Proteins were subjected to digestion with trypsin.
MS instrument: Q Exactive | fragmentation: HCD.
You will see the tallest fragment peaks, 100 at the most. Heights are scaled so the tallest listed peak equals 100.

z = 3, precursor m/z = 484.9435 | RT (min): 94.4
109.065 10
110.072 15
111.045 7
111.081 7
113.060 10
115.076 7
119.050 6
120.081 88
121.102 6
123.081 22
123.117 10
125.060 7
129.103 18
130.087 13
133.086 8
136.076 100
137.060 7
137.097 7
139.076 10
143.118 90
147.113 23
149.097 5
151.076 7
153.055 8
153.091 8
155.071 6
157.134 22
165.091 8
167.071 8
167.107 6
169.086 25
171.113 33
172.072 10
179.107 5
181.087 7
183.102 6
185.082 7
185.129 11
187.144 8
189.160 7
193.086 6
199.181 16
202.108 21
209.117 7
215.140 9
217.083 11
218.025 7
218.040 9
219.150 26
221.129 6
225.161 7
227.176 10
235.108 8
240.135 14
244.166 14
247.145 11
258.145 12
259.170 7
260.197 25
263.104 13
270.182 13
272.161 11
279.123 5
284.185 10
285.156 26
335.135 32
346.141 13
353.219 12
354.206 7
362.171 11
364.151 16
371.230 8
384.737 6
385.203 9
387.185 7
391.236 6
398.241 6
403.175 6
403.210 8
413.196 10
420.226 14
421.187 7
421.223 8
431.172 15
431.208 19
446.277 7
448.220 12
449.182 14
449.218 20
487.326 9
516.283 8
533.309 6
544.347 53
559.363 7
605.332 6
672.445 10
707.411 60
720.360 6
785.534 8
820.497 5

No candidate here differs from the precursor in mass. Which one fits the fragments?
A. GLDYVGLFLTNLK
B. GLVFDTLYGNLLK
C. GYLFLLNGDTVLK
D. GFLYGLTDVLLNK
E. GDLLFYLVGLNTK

Answer: B
Match counts for b and y ions: 3 for A, 11 for B, 3 for C, 3 for D and 1 for E.

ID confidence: 0.99
What each peak is:
ion	m/z
imm(F)	120.081
y1-18	129.103
y1-17	130.087
imm(Y)	136.076
a2	143.118
y1	147.113
b2	171.113
y3^2	187.144
y4^2	244.166
y2	260.197
b3	270.182
int. GNL	285.156
int. YGN	335.135
int. FDT-18	346.141
y6^2	354.206
int. VFD	362.171
int. FDT	364.151
int. GNLL	398.241
int. LYGN	448.220
y4	487.326
y5	544.347
y6	707.411
y7	820.497